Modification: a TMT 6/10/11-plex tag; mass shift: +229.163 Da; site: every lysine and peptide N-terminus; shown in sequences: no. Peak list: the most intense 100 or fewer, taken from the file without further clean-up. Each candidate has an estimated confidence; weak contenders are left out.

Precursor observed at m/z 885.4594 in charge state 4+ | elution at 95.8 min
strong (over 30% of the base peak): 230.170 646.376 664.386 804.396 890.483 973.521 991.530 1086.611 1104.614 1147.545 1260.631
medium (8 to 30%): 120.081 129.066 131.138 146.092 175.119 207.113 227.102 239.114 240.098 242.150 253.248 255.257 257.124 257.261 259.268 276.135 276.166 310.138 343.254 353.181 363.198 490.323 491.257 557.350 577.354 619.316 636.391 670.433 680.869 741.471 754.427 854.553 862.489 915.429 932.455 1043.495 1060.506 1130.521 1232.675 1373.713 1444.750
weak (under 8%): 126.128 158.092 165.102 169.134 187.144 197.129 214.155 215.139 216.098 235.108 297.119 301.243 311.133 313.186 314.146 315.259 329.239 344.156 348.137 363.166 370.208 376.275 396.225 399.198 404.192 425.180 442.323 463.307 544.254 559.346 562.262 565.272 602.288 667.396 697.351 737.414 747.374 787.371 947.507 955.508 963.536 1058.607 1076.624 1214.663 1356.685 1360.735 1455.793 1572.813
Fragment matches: 175.119 -> y1, 276.166 -> y2, 363.198 -> y3, 491.257 -> y4, 619.316 -> y5, 747.374 -> y6, 804.396 -> y7, 932.455 -> y8, 1060.506 -> y9, 1147.545 -> y10, 1260.631 -> y11, 1373.713 -> y12, 1444.750 -> y13, 1572.813 -> y14, 343.254 -> b1, 490.323 -> b2, 577.354 -> b3, 664.386 -> b4, 890.483 -> b6, 991.530 -> b7, 1104.614 -> b8, 1232.675 -> b9, 1360.735 -> b10, 158.092 -> y1-17, 602.288 -> y5-17, 787.371 -> y7-17, 915.429 -> y8-17, 1043.495 -> y9-17, 1130.521 -> y10-17, 565.272 -> y10-18^2, 1356.685 -> y12-17, 559.346 -> b3-18, 646.376 -> b4-18, 973.521 -> b7-18, 1086.611 -> b8-18, 1214.663 -> b9-18, 1455.793 -> b11-18, 315.259 -> a1, 636.391 -> a4, 862.489 -> a6, 963.536 -> a7, 1076.624 -> a8, 187.144 -> internal-TL-28, 197.129 -> internal-TL-18, 207.113 -> internal-FS-28, 214.155 -> internal-LQ-28, 215.139 -> internal-TL, 216.098 -> internal-SQ, 227.102 -> internal-PE, 235.108 -> internal-FS, 242.150 -> internal-LQ, 257.124 -> internal-QQ, 276.135 -> internal-FQ, 313.186 -> internal-QAL, 314.146 -> internal-QQG, 344.156 -> internal-SQQ, 363.166 -> internal-SFQ, 370.208 -> internal-LQQ, 404.192 -> internal-FQQ, 697.351 -> internal-PETLQQ, 120.081 -> Imm-F, 230.170 -> whole tag, 126.128 -> tag reporter, 131.138 -> tag reporter
Suggested sequence: LFSSPETLQQLMSFQQALLSQQGQQQSTR
Confidence: very high
Modified residues: only the fixed ones; Share of listed intensity explained: 76%; Backbone bonds with an ion: 23 of 28; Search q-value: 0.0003; Protein match: Uncharacterized protein (KIW84_043158, A0A9D4XEX7); Species: Pisum sativum

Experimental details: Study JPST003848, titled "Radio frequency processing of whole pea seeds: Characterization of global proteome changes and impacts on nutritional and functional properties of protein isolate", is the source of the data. Material from Lathyrus oleraceus subsp. oleraceus was analysed. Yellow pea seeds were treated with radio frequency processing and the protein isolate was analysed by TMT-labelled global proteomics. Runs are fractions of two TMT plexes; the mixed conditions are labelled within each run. The protease here was trypsin. The measurements were made on Q Exactive.